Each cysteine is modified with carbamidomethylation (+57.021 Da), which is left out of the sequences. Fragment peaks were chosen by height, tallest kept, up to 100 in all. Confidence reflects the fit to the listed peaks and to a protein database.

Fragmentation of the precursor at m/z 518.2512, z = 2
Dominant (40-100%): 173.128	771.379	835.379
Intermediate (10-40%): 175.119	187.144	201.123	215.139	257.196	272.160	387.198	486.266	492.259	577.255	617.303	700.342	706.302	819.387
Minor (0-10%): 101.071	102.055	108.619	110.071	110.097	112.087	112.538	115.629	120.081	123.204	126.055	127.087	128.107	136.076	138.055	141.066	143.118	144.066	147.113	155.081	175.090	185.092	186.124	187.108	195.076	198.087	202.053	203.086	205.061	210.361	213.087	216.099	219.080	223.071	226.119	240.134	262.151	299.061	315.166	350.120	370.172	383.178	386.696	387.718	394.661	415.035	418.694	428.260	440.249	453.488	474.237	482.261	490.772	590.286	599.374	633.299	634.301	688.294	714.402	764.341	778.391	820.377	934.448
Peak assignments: 112.087 [imm R-NH3]; 173.128 [a2]; 175.119 [y1]; 185.092 [internal-PD-CO]; 201.123 [b2]; 213.087 [internal-PD]; 219.080 [internal-AM[Oxidation]]; 272.160 [b3]; 350.120 [internal-AM[Oxidation]M]; 370.172 [y3-NH3]; 387.198 [y3]; 486.266 [y4]; 617.303 [y5]; 700.342 [y6-CH4SO]; 764.341 [y6]; 771.379 [y7-CH4SO]; 835.379 [y7]; 934.448 [y8]
Call: TVAM[Oxidation]MVPDR (confidence 60%); TVAMM[Oxidation]VPDR (confidence 40%)
Too few site-determining ions to place the modification firmly.
Precursor neutral mass: 1034.488 Da

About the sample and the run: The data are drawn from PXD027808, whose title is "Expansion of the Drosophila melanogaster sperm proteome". The sample derives from Drosophila melanogaster. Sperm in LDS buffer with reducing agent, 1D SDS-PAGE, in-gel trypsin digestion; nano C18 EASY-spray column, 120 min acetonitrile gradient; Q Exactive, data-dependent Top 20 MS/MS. Recorded for this sample: strain: w1118; material: sperm from seminal vesicles; time: 7 days old; medium: cornmeal medium. Digestion: trypsin. MS used: Q Exactive.